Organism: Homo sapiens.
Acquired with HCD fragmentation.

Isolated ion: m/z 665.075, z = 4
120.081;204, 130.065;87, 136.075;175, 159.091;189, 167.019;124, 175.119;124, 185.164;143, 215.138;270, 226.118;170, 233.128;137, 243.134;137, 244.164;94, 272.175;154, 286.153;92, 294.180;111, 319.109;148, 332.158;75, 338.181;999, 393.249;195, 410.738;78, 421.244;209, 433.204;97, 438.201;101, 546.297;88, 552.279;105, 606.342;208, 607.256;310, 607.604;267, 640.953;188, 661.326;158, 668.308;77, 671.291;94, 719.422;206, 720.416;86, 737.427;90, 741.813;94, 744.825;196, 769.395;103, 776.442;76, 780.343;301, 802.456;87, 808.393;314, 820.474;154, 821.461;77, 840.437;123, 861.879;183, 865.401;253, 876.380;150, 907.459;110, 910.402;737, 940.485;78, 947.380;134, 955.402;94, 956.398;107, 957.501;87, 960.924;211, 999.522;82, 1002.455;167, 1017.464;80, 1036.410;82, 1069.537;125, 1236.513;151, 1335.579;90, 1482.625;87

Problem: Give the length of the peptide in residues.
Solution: The peptide is 22 residues long.

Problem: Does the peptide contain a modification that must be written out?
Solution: No.

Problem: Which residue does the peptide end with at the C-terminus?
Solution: Arginine (R)

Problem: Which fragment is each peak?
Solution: imm F 120.08; imm Y 136.08; imm W 159.09; y1+ 175.12; internal IT 215.14; b2+ 226.12; internal VW 286.15; internal PYA 332.16; y2+ 338.18; b4-NH3+ 421.24; y7++ 433.20; y4+ 552.28; b5-H2O+ 606.34; y16+++ 640.95; y11++ 671.29; b6-H2O+ 719.42; b6+ 737.43; y12++ 744.83; y13++ 780.34; b7-H2O+ 820.47; b7-NH3+ 821.46; y14++ 861.88; y7+ 865.40; y15++ 910.40; y16++ 960.92; y8+ 1002.46; y17++ 1017.46

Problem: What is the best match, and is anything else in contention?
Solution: {"QPIVWITPYAFSHDHPTDVDYR": "secure, 99%"}

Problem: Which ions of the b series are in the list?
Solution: b2 and b6.

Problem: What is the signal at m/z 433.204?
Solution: Ion: y7++. m/z: 433.204. Corresponds to the last 7 residues (PTDVDYR), charge 2+.

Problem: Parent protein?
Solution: Pescadillo homolog (PES1, O00541), residues 197 to 218.